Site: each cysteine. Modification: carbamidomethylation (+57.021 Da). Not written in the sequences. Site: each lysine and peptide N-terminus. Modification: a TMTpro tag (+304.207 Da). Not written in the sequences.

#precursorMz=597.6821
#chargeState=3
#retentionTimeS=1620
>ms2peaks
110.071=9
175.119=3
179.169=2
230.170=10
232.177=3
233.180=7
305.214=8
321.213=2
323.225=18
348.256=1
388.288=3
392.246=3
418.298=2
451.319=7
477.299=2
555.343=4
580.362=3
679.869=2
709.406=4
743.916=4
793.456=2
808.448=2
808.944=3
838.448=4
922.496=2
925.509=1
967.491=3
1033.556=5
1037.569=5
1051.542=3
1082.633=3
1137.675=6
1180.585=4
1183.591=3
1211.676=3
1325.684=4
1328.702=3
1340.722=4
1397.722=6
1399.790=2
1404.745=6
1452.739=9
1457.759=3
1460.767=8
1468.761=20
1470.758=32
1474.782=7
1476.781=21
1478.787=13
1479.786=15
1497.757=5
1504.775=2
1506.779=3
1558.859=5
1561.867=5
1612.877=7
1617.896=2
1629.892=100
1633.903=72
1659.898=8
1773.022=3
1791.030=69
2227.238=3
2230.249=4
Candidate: SKEEEEK [highly likely, 90%]
Mods: only the fixed ones
Formula: C59[13C]21H134N12[15N]6O26
Identified fragments: 1791.03: p; 305.21: cleaved tag; 451.32: y1; 1340.72: b6; 838.45: y4; 709.41: y3; 1082.63: b4; 580.36: y2; 967.49: y5; 392.25: b1; 1211.68: b5; 1399.79: y6; 477.30: b3++

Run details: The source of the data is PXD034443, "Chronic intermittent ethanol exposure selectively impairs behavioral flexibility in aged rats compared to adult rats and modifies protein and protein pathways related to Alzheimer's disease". Sample source (organism): Rattus norvegicus. Conditions of this sample: material: hippocampus; time: aged (70 weeks old at start); tmt mix: ethanol gavage and water gavage rats; fraction: 22. The protease here was trypsin. MS instrument: Q Exactive HF.